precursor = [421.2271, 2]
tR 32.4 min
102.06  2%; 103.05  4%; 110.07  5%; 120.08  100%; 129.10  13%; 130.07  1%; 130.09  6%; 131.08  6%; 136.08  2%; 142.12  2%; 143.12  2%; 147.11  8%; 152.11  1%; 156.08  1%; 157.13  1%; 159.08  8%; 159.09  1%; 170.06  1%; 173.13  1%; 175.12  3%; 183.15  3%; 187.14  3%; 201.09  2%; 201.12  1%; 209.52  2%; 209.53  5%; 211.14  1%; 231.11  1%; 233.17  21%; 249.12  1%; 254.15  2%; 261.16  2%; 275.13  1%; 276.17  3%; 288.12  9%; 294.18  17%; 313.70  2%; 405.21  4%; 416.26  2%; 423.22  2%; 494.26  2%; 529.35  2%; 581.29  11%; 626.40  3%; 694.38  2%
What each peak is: 147.11 [y1 +K], 294.18 [y2 +F], 423.22 [y3 +E], 494.26 [y4 +A], 581.29 [y5 +S], 694.38 [y6 +L], 261.16 [b2 +FL], 129.10 [y1-H2O], 130.09 [y1-NH3], 276.17 [y2-H2O], 405.21 [y3-H2O], 233.17 [a2], 131.08 [int. SA-CO], 159.08 [int. SA], 173.13 [int. LS-CO], 201.09 [int. AE], 201.12 [int. LS], 288.12 [int. SAE], 102.06 [immonium E], 120.08 [immonium F]
Candidate: FLSAEFK
Chance of being right: 99%
Other possibilities: none found
Formula: C41H60N8O11 | Precursor mass error: +1.8 ppm | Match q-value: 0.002

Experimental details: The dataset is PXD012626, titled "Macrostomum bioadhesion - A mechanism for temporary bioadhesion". Source organism: Macrostomum lignano. The sample: strain: DV1. Digestion protease: trypsin. Mass spectrometer Q Exactive, fragmentation HCD.